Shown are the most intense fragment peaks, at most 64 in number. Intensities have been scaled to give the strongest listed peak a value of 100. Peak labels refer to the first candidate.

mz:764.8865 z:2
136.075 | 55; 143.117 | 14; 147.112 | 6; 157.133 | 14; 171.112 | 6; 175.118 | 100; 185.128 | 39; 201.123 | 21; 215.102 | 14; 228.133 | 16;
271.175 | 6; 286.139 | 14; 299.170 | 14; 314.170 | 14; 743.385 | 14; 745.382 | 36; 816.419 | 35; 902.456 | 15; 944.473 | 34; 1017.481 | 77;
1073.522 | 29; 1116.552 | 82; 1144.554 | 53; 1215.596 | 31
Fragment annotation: 175.118 y1 +R, 745.382 y7, 816.419 y8 +A, 944.473 y9 +Q, 1073.522 y10 +E, 1144.554 y11 +A, 1215.596 y12 +A, 215.102 b2 +VD, 314.170 b3 +V, 143.117 int VA-CO, 157.133 int AL-CO, 171.112 int VA, 185.128 int AL, 286.139 int DVA
Rank 1: VDVAAEQAALEAADR, confident, 99%
Chemical formula: C63H105N19O25 | Calculated mass: 1527.7529 Da | Matched intensity: 59% | Bond coverage: 8 of 14 | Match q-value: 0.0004 | Observed mass: 1527.758 Da | Order not shown by the fragments: V1-D2, A9-D14

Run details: Conditions of this sample: organism: Homo sapiens (ancient); material: dental calculus; extract: demineralized, SP3 protein extraction. The protein sample was treated with trypsin for digestion. The instrument was Q Exactive.